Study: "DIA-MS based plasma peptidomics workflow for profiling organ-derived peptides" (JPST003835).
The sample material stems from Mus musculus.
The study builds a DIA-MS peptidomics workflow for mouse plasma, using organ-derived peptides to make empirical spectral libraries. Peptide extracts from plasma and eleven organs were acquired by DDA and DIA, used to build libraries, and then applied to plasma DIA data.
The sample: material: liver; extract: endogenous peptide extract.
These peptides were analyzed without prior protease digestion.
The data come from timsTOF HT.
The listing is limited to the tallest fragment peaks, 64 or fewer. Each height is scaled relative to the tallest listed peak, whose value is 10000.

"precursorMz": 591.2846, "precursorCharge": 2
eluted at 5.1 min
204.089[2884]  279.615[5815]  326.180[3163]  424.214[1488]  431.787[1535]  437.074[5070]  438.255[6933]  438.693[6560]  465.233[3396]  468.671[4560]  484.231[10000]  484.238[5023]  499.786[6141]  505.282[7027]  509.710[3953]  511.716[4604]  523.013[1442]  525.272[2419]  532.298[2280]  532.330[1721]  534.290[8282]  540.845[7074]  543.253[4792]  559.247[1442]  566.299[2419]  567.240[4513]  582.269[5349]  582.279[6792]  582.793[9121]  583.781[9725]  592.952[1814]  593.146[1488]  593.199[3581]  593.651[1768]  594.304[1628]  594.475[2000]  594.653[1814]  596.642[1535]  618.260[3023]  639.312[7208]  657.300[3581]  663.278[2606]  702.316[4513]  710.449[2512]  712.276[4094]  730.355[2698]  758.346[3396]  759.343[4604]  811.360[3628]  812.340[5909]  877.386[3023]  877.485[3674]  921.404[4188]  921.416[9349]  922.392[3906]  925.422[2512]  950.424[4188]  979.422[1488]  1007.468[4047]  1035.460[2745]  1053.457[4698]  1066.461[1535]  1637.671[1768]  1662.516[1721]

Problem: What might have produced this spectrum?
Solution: VDRGDNTYGGK
Conf.: almost certain

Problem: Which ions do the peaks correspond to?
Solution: 424.21 y4; 484.23 y9^2+; 509.71 b10-NH3^2+; 525.27 y5; 543.25 b5; 582.28 precursor-H2O^2+; 639.31 y6; 657.30 b6; 730.36 a7; 758.35 b7; 811.36 y8; 921.40 b8; 950.42 y9-NH3; 1035.46 b10

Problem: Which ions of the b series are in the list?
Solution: b5, b6, b7, b8 and b10.

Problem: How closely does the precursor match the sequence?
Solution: Error in ppm: +6.2 (calculated m/z 591.2809).

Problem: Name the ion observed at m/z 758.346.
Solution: The signal at m/z 758.346 corresponds to b7, namely the first 7 residues (VDRGDNT), charge 1+.

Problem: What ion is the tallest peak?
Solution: That peak, m/z 484.231, is y9^2+: the last 9 residues (RGDNTYGGK), charge 2+.